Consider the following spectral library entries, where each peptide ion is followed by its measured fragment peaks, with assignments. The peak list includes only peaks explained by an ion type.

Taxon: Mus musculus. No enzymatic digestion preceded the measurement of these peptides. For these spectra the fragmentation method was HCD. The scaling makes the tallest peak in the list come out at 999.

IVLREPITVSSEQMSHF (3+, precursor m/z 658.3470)
101.072:164 = imm Q, 102.056:224 = imm E, 110.072:674 = imm H, 120.081:560 = imm F, 147.077:114 = int(SS-CO),
159.113:98 = int(VS-CO), 173.129:511 = int(TV-CO), 175.072:104 = int(SS), 185.165:832 = a2, 187.108:166 = int(VS),
189.087:88 = int(SE-CO), 201.124:254 = int(TV), 213.160:533 = b2, 217.082:137 = int(SE), 225.099:249 = int(SH),
285.135:108 = y2-H2O, 303.146:599 = y2, 354.724:199 = b6^2, 390.178:439 = y3, 452.785:201 = b8-H2O^2,
461.790:233 = b8^2, 496.289:122 = int(LREP), 521.219:268 = y4, 611.389:241 = b5, 632.251:157 = y5-NH3,
649.277:225 = y5, 708.441:225 = b6, 760.310:95 = y6-H2O, 778.319:228 = y6, 793.530:202 = a7,
821.525:638 = b7, 865.352:413 = y7, 880.937:223 = y15^2, 904.563:559 = b8-H2O, 922.573:693 = b8,
934.374:92 = y8-H2O, 952.384:999 = y8, 993.647:100 = a9, 1021.643:212 = b9, 1051.453:207 = y9,
1152.501:196 = y10
Confidence in the match: confident

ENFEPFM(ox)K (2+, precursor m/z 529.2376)
102.055:122 = a1, 120.081:999 = imm F, 129.102:245 = y1-H2O, 130.086:51 = y1-NH3, 147.113:86 = y1,
216.098:141 = a2, 226.082:282 = b2-H2O, 227.066:50 = b2-NH3, 230.150:115 = y2-CH4SO, 244.093:204 = b2,
277.118:178 = y2-NH3, 294.148:271 = y2, 373.151:181 = b3-H2O, 377.218:49 = y3-CH4SO, 392.164:134 = int(PFM(ox)),
441.217:80 = y3, 474.271:429 = y4-CH4SO, 538.270:670 = y4, 649.302:85 = y5-H2O, 750.383:48 = y6-CH4SO,
814.381:55 = y6
Confidence in the match: confident

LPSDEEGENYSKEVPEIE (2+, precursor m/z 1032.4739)
148.060:49 = y1, 183.149:68 = a2, 199.108:86 = int(PE-CO), 211.144:61 = b2, 227.103:460 = int(PE),
243.134:22 = y2-H2O, 261.145:236 = y2, 298.176:26 = b3, 300.119:46 = int(PSD), 340.187:279 = int(PEI),
413.203:54 = b4, 429.162:42 = int(PSDE), 469.230:51 = y4-H2O, 487.240:999 = y4, 514.251:20 = a5,
542.246:51 = b5, 558.204:33 = int(PSDEE), 586.308:60 = y5, 671.289:56 = b6, 730.812:18 = b13-H2O^2,
739.818:58 = b13^2, 789.352:56 = b14^2, 843.446:23 = y7, 857.352:41 = b8, 893.894:19 = b16-NH3^2,
902.400:71 = b16^2, 930.477:46 = y8, 958.942:59 = b17^2, 959.443:86 = b17^2 M+1, 971.395:34 = b9,
975.926:47 = y17^2, 1023.463:22 = prec-H2O^2, 1023.964:35 = prec-NH3^2, 1093.541:20 = y9, 1134.458:40 = b10,
1207.584:22 = y10, 1221.492:23 = b11, 1349.589:25 = b12, 1393.651:35 = y12, 1460.619:27 = b13-H2O,
1461.619:30 = b13-H2O M+1, 1478.629:84 = b13, 1549.703:33 = a14, 1559.687:32 = b14-H2O, 1560.683:38 = b14-NH3,
1577.698:460 = b14, 1853.798:20 = y16
Confidence in the match: confident

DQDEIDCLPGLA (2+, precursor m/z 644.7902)
203.140:230 = y2, 226.083:52 = b2-H2O, 227.067:104 = b2-NH3, 244.093:282 = b2, 260.161:73 = y3,
268.166:477 = int(LPG), 332.128:93 = int(IDC), 342.094:59 = b3-NH3, 357.214:999 = y4, 358.162:101 = int(DEI),
359.120:152 = b3, 373.136:55 = int(QDE), 470.298:72 = y5, 471.137:70 = b4-NH3, 473.189:45 = int(DEID),
488.163:195 = b4, 601.248:86 = b5, 801.274:43 = b7-H2O, 819.284:151 = b7, 914.358:47 = b8-H2O,
932.368:120 = b8
Confidence in the match: confident

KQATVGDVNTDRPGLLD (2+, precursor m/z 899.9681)
155.082:83 = int(PG), 200.103:161 = int(QA), 239.150:387 = b2-H2O, 240.134:452 = b2-NH3, 257.161:276 = b2,
268.166:82 = int(PGL), 283.140:101 = int(QAT-H2O), 301.151:107 = int(QAT), 310.188:106 = b3-H2O, 311.172:135 = b3-NH3,
328.198:244 = b3, 411.236:130 = b4-H2O, 429.246:139 = b4, 500.320:93 = a5, 510.304:220 = b5-H2O,
511.288:69 = b5-NH3, 514.288:247 = y5, 528.315:327 = b5, 670.389:470 = y6, 700.363:276 = b7,
776.908:117 = b15^2, 785.416:75 = y7, 799.431:105 = b8, 826.917:118 = y16-H2O^2, 833.450:236 = b16^2,
886.464:128 = y8, 890.964:385 = prec-H2O^2, 1000.507:334 = y9, 1099.575:503 = y10, 1129.550:132 = b11,
1214.604:188 = y11, 1271.625:999 = y12, 1285.652:101 = b12, 1370.694:328 = y13, 1471.740:342 = y14,
1542.778:595 = y15, 1653.815:79 = y16-NH3, 1670.838:78 = y16
Confidence in the match: confident